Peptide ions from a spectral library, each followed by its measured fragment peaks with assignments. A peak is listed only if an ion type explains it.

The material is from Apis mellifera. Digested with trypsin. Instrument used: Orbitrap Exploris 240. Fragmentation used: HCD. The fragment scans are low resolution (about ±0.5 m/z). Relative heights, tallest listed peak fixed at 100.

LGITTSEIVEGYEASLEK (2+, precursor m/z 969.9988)
* 143.15 : 23 (a2)
* 147.18 : 23 (y1)
* 171.16 : 37 (b2)
* 258.21 : 35 (y2-H2O)
* 276.21 : 33 (y2)
* 284.24 : 30 (b3)
* 367.26 : 34 (b4-H2O)
* 385.30 : 33 (b4)
* 389.33 : 39 (y3)
* 468.32 : 27 (b5-H2O)
* 476.35 : 83 (y4)
* 547.37 : 79 (y5)
* 548.25 : 21 (y5 M+1)
* 676.37 : 41 (y6)
* 684.46 : 27 (b7-H2O)
* 702.43 : 22 (b7)
* 839.48 : 22 (y7)
* 896.47 : 93 (y8)
* 897.48 : 34 (y8 M+1)
* 1007.57 : 23 (y9-H2O)
* 1025.58 : 92 (y9)
* 1026.58 : 29 (y9 M+1)
* 1124.63 : 100 (y10)
* 1125.65 : 46 (y10 M+1)
* 1237.70 : 50 (y11)
* 1238.68 : 23 (y11 M+1)
* 1366.76 : 24 (y12)
* 1453.88 : 42 (y13)
* 1454.84 : 31 (y13 M+1)
* 1554.83 : 29 (y14)
* 1655.98 : 16 (y15)
Match probability: 99%

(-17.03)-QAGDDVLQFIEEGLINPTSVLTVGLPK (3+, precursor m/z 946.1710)
* 183.12 : 7 (b2)
* 212.16 : 6 (a3)
* 226.20 : 7 (y2-H2O)
* 244.19 : 33 (y2)
* 327.20 : 7 (a4)
* 355.21 : 11 (b4)
* 357.26 : 8 (y3)
* 414.36 : 17 (y4)
* 452.18 : 19 (b5-H2O)
* 470.22 : 100 (b5)
* 471.18 : 18 (b5 M+1)
* 513.45 : 11 (y5)
* 541.28 : 27 (a6)
* 569.27 : 47 (b6)
* 570.21 : 12 (b6 M+1)
* 614.34 : 8 (y6)
* 682.37 : 21 (b7)
* 727.72 : 8 (y7)
* 957.49 : 24 (b9)
* 958.45 : 8 (b9 M+1)
* 1111.74 : 32 (y11)
* 1112.74 : 21 (y11 M+1)
* 1225.68 : 13 (y12)
* 1338.89 : 9 (y13)
Match probability: 99%